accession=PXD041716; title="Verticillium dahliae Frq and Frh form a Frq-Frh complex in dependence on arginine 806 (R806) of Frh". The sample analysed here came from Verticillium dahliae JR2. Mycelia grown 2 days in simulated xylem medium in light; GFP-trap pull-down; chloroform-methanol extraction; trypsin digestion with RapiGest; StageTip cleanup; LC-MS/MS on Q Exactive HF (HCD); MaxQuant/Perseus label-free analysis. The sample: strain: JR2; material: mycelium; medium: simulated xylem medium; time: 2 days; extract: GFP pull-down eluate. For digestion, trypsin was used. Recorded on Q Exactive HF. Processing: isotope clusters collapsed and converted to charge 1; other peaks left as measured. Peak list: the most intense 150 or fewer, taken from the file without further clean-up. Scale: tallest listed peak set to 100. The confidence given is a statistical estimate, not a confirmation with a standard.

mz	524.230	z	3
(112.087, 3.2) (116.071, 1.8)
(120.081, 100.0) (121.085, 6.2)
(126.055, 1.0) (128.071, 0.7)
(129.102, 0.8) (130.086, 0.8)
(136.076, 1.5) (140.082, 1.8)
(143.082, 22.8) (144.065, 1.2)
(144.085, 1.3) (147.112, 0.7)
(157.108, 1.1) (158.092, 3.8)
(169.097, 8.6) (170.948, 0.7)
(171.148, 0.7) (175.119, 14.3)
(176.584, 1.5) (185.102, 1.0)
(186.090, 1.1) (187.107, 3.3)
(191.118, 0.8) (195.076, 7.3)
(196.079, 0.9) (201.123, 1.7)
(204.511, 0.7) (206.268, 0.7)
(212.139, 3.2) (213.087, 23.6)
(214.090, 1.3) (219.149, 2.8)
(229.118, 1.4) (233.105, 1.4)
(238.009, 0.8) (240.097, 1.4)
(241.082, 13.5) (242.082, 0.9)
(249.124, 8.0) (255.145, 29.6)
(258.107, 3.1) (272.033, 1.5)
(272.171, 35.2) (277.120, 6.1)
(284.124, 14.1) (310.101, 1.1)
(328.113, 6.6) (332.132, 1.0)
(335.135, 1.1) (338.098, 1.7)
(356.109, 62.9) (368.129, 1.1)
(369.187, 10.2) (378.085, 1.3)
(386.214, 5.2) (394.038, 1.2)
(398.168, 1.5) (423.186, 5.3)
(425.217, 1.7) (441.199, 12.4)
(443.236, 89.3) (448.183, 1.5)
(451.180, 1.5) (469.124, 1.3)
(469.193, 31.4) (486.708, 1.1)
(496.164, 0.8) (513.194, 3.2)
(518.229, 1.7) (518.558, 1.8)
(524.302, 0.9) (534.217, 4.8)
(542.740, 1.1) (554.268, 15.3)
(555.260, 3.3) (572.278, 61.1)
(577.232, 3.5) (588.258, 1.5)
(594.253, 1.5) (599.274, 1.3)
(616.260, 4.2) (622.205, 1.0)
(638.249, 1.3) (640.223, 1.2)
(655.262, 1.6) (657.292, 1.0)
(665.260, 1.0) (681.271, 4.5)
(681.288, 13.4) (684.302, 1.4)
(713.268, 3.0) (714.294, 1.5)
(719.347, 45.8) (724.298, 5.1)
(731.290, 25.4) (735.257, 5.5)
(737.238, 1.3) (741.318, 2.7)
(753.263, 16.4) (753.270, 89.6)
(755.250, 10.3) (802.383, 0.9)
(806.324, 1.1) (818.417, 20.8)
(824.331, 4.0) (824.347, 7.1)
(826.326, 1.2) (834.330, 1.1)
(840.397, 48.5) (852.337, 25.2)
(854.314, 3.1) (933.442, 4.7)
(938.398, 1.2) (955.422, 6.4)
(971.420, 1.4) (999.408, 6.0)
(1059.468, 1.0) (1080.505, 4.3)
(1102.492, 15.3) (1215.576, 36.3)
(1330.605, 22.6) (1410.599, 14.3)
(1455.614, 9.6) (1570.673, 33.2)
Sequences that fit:
1) M(ox)DDLFDVFEGNPR - 0.90
Modifications: oxidation on M1; Chemical formula: C68H99N17O24S; Calculated mass: 1569.6770 Da; Intensity explained: 54%; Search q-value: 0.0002; Order taken from the database: M1-L4
Peak identities: 112.087 R-NH3 immonium, 120.081 F immonium, 121.085 F immonium 13C, 157.108 y1-H2O, 158.092 y1-NH3, 175.119 y1, 201.123 int DL-CO, 229.118 int DL, 249.124 int FE-CO, 255.145 y2-NH3, 272.171 y2, 277.120 int FE, 369.187 y3-NH3, 386.214 y3, 398.168 int EGNP, 443.236 y4, 448.183 int FEGN, 518.229 precursor-H2O+++, 518.558 precursor-NH3+++, 554.268 y5-H2O, 572.278 y5, 638.249 b5, 719.347 y6, 753.270 b6, 818.417 y7, 824.347 a7, 834.330 b7-H2O, 852.337 b7, 933.442 y8, 971.420 a8, 999.408 b8, 1080.505 y9, 1570.673 precursor